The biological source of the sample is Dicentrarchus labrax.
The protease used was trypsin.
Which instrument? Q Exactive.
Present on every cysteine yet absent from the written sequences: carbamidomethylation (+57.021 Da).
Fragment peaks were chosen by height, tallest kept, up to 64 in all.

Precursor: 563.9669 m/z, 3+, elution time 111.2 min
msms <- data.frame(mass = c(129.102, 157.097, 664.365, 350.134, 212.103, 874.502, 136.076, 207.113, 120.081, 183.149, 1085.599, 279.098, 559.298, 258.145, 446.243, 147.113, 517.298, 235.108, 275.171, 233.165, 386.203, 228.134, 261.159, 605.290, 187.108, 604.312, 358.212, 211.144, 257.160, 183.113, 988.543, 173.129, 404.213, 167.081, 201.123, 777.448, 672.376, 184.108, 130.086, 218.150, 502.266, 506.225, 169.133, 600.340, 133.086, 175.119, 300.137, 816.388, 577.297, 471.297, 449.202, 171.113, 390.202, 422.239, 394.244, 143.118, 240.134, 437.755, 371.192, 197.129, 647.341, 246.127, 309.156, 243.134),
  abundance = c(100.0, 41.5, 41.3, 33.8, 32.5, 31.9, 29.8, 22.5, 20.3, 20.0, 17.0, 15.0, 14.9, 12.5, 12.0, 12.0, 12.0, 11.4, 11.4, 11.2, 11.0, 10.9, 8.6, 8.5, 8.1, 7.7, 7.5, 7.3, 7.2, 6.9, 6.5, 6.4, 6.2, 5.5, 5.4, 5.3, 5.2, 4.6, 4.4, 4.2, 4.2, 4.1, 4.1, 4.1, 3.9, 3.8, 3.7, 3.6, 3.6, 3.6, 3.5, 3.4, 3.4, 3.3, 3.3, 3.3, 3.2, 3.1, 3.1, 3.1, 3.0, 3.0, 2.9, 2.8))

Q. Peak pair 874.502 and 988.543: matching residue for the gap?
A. Subtraction gives 114.041, which matches the residue mass of asparagine (N) (114.043).

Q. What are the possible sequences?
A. GVAYDVPNPIFLEQK
How sure: secure, 99%
Runners-up: none found

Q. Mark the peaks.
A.
imm F: 120.081
a2: 129.102
y1-NH3: 130.086
imm Y: 136.076
internal VA-CO: 143.118
y1: 147.113
b2: 157.097
internal VP-CO: 169.133
internal VA: 171.113
internal PI-CO: 183.149
internal PN-CO: 184.108
internal VP: 197.129
internal AY-CO: 207.113
internal PI: 211.144
internal PN: 212.103
b3: 228.134
internal IF-CO: 233.165
internal AY: 235.108
internal LE: 243.134
y2-H2O: 257.160
y2-NH3: 258.145
internal IF: 261.159
y2: 275.171
internal YD: 279.098
internal PNP: 309.156
internal AYD: 350.134
internal PIF: 358.212
internal LEQ: 371.192
y3-H2O: 386.203
internal FLE: 390.202
y3: 404.213
internal PNPI: 422.239
y7^2: 437.755
internal VAYD: 449.202
internal PIFL: 471.297
b5: 506.225
y4: 517.298
a6: 577.297
internal PIFLE: 600.340
b6: 605.290
y5-NH3: 647.341
y5: 664.365
y6: 777.448
b8: 816.388
y7: 874.502
y8: 988.543
y9: 1085.599

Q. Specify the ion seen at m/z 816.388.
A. The peak at m/z 816.388 comes from b8, that is, the first 8 residues (GVAYDVPN), charge 1+.

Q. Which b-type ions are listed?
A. b2, b3, b5, b6 and b8.